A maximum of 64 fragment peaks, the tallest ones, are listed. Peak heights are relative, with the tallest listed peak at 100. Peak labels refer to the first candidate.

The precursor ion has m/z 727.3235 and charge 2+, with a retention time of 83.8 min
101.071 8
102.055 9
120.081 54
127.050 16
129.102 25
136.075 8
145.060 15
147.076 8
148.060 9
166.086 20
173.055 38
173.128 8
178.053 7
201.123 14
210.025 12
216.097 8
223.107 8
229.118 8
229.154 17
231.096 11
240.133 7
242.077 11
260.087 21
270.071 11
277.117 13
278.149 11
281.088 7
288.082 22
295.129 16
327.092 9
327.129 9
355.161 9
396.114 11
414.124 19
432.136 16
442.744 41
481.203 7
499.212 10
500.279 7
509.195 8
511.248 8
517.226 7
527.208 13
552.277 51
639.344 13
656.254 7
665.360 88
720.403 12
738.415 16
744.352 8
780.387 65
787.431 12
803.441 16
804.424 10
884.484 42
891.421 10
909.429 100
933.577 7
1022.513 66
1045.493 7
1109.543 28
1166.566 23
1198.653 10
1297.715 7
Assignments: y1 166.086, y2 295.129, y4 552.277, y5 665.360, y6 780.387, y7 909.429, y8 1022.513, y9 1109.543, y10 1166.566, b2 173.055, b3 288.082, b5 432.136, y2-H2O 277.117, y7-H2O 891.421, b3-H2O 270.071, b4-H2O 327.092, b5-H2O 414.124, b6-H2O 527.208, b7-H2O 656.254, a2 145.060, a3 260.087, internal SL-CO 173.128, internal SL 201.123, internal DI 229.118, internal TE 231.096, internal IRTE 500.279, E immonium 102.055, F immonium 120.081
Top hit: GDDGSLEDIRTEF (high)
PTMs: none; Mass error: -3.0 ppm; Bond coverage: 10 of 12; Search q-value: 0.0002; Protein match: Hexokinase-1 (HK1, P19367); Position in protein: 265-277; Protein's organism: Homo sapiens; Order not fixed by the main ion series: G1-D2, R10-T11

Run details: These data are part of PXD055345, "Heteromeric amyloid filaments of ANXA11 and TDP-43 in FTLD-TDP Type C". Species sampled: Homo sapiens. Recorded for this sample: material: prefrontal cortex, sarkosyl-insoluble filament extract; clinical group: FTLD-TDP type C; extract: sarkosyl-insoluble, chymotrypsin digest; fraction: 1. Peptides were generated by digestion with chymotrypsin. Tandem mass spectra were obtained on Q Exactive Plus by means of HCD fragmentation.